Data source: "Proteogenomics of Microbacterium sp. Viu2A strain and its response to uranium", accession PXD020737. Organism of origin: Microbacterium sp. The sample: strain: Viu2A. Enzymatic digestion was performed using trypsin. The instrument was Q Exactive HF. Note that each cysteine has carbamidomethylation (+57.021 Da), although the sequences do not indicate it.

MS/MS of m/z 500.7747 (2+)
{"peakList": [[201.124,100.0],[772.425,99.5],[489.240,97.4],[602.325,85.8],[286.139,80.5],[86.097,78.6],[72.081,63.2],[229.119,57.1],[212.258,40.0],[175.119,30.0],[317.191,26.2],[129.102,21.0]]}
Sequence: VEGLIGDAAR
Probability correct: 99%
Precursor mass error: -0.1 ppm
Explained intensity: 92%
Cleavages seen: 6 of 9
Neutral mass: 999.535 Da
Order not fixed by the main ion series: V1-E2, G6-D7
Identified fragments:
- 175.12: y1
- 317.19: y3
- 489.24: y5
- 602.33: y6
- 772.43: y8
- 229.12: b2
- 286.14: b3
- 201.12: a2
- 72.08: imm. V
- 86.10: imm. L/I